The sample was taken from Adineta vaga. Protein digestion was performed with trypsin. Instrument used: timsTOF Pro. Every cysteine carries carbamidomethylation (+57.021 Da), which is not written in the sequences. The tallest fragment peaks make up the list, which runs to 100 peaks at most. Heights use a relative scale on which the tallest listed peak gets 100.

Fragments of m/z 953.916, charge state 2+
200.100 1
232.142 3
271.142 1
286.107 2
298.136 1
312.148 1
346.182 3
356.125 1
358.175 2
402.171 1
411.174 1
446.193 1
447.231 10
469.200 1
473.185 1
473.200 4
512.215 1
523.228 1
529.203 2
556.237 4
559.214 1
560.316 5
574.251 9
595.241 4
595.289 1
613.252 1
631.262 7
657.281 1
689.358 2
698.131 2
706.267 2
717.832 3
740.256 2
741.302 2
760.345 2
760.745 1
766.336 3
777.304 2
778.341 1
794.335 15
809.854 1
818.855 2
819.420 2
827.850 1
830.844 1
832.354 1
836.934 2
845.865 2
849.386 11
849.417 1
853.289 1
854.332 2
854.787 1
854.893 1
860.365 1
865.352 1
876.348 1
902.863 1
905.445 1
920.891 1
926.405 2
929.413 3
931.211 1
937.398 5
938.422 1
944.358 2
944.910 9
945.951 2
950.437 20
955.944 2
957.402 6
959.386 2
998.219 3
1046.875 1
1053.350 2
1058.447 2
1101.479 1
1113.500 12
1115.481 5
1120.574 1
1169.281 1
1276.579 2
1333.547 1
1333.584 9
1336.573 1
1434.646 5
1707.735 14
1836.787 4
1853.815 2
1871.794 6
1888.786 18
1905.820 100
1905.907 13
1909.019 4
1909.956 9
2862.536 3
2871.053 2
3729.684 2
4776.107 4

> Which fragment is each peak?
y2 232.142 | y3 346.182 | y4 447.231 | y5 560.316 | y6 689.358 | y7 849.386 | y8 950.437 | y9 1113.500 | y10 1276.579 | y11 1333.584 | y12 1434.646 | y12(2+) 717.832 | y14(2+) 818.855 | y15 1707.735 | b2 200.100 | b3 271.142 | b4 358.175 | b5 473.200 | b6 574.251 | b7 631.262 | b8 794.335 | b9 957.402 | b10 1058.447 | y7-NH3 832.354 | y13-H2O(2+) 766.336 | y14-H2O(2+) 809.854 | y15-NH3(2+) 845.865 | b6-H2O 556.237 | b7-H2O 613.252 | b8-NH3 777.304 | precursor-H2O(2+) 944.910

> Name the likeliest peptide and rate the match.
AQASDTGYYTCELTNGR
Conf.: 99%
Other candidates: none close

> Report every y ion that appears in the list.
y2, y3, y4, y5, y6, y7, y8, y9, y10, y11, y12, y14 and y15.

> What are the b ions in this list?
b2, b3, b4, b5, b6, b7, b8, b9 and b10.

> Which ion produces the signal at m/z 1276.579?
The ion y10 accounts for m/z 1276.579: the last 10 residues (YYTCELTNGR), charge 1+.

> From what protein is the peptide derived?
Receptor protein-tyrosine kinase (EDS130_LOCUS14805, A0A814CUA0, Adineta ricciae), residues 814 to 830; number of other genes with the same peptide: 5.